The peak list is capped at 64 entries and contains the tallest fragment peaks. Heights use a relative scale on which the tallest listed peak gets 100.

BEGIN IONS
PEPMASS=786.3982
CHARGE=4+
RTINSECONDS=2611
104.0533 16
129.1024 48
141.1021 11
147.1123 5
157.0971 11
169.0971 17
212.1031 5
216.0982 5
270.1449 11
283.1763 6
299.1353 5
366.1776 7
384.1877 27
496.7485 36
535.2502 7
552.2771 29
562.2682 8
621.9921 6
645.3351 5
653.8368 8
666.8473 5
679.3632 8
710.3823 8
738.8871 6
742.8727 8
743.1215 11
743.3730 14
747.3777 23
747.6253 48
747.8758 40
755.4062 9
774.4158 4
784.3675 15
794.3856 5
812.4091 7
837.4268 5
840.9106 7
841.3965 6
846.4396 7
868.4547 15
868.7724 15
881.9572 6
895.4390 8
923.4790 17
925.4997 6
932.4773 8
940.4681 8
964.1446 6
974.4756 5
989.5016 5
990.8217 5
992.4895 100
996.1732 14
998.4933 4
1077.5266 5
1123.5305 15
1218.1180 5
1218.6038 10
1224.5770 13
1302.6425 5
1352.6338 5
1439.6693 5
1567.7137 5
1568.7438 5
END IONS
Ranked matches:
1. GVPATNPAPGKGTGSGLIGASGATMPTDTSKSEK [0.90]
Molecular formula: C131H220N38O49S; Calculated monoisotopic mass: 3141.5612 Da; Bonds covered: 13 of 33; Protein match: Chromobox protein homolog 2 (CBX2, Q14781); Protein positions: 380-413; Measured neutral mass: 3141.564 Da; Order not shown by the fragments: G1-V2, P3-A8, P9-L17, G19-A20, G22-A23, T29-E33
Marked peaks:
992.4895	y9
129.1024	a2
747.6253	y32++++ iso1
747.8758	y32++++ iso2
496.7485	y9++
552.2771	int. PATNPA
384.1877	int. PATN
747.3777	y32++++
169.0971	int. PA
104.0533	M immonium
1123.5305	y10
784.3675	y16++
996.1732	y32+++
1224.5770	y11
157.0971	b2
141.1021	int. PA-CO
270.1449	int. PAT
895.4390	y8
562.2682	y10++
679.3632	y6
840.9106	y17++
812.4091	y26+++
283.1763	int. PGK
1352.6338	y13
974.4756	y9-H2O
1218.1180	y26++
212.1031	int. NP
216.0982	int. TN
1439.6693	y14
1567.7137	y16
147.1123	y1
794.3856	y7

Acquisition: The analysed material came from Homo sapiens. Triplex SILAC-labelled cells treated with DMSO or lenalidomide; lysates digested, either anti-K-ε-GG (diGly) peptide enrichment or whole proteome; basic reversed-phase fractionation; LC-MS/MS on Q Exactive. Sample details: extract: whole proteome; method: triplex SILAC (light/medium/heavy), basic reversed-phase fractionation, Q Exactive; silac mix: light lenalidomide 1 uM, medium lenalidomide 10 uM, heavy DMSO; fraction: 04. Proteins were digested with trypsin. Fragmentation by HCD.